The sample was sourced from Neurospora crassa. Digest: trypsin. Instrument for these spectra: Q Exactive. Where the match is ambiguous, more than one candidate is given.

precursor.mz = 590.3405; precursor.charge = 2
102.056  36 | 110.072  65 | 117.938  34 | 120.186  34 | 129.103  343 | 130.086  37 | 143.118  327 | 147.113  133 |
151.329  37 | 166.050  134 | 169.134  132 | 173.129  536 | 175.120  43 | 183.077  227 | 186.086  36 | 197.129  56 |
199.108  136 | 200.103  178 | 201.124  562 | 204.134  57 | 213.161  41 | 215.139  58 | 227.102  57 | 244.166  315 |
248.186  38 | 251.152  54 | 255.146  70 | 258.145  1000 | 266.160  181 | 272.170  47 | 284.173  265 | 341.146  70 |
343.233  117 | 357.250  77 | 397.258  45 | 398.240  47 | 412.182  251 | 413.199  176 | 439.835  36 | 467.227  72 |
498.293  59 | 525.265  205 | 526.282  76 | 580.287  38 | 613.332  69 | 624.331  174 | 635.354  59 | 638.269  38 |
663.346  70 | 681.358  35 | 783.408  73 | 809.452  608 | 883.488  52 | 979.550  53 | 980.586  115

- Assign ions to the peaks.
  147.113 is y1 | 284.173 is y2 | 397.258 is y3 | 613.332 is y5 | 809.452 is y7 | 979.550 is y9 | 201.124 is b2 | 258.145 is b3 | 129.103 is y1-H2O | 130.086 is y1-NH3 | 266.160 is y2-H2O | 173.129 is a2 | 169.134 is internal PV-CO | 197.129 is internal PV | 251.152 is internal IH | 467.227 is internal SEIH | 663.346 is internal PVSEIH | 102.056 is Imm-E | 110.072 is Imm-H

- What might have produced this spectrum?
  SLGIPVSEIHK
Probability correct: 99%
Alternative assignments: none found

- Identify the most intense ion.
  The peak at m/z 258.145 belongs to b3, i.e. the first 3 residues (SLG), charge 1+.

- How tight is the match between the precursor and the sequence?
  Referenced to the computed m/z of 590.3402, the error is +0.4 ppm.